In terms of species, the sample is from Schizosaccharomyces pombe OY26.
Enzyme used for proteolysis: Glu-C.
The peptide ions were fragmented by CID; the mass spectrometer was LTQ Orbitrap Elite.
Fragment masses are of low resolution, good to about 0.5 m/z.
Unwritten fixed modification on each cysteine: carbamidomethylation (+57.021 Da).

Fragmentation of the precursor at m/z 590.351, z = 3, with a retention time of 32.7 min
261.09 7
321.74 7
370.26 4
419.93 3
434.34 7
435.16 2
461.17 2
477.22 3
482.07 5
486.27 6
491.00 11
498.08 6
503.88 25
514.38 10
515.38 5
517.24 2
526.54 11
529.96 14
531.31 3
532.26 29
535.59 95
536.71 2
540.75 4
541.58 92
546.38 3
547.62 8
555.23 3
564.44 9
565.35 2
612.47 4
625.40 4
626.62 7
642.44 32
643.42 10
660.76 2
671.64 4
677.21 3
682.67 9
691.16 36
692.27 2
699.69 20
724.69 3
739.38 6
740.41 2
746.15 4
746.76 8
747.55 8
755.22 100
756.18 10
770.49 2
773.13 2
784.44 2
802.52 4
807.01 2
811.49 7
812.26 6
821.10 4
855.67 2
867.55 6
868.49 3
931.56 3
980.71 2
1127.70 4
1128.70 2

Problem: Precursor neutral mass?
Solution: Computed: 1768.031 Da. Method: (m/z − 1.00728) × 3.

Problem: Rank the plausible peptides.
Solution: RKSAAKPVGRTVEKLE
Certainty: high

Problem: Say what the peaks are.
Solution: 261.09 [y2], 419.93 [b8++], 503.88 [b14+++], 514.38 [b5], 515.38 [b5 isotope], 526.54 [b10++], 541.58 [b15+++], 564.44 [y10++], 625.40 [b6-NH3], 626.62 [b12++], 642.44 [b6], 643.42 [b6 isotope], 691.16 [b13++], 699.69 [y13++], 739.38 [b7], 740.41 [b7 isotope], 755.22 [b14++], 807.01 [y15++], 811.49 [b15++], 931.56 [y8], 1127.70 [y10], 1128.70 [y10 isotope]

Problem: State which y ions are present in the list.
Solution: y2, y8, y10, y13 and y15.

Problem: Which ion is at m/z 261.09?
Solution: The ion y2 accounts for m/z 261.09: the last 2 residues (LE), charge 1+.

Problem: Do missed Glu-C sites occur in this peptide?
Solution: 1, after E13.

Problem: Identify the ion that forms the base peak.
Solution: The signal at m/z 755.22 corresponds to b14++, namely the first 14 residues (RKSAAKPVGRTVEK), charge 2+.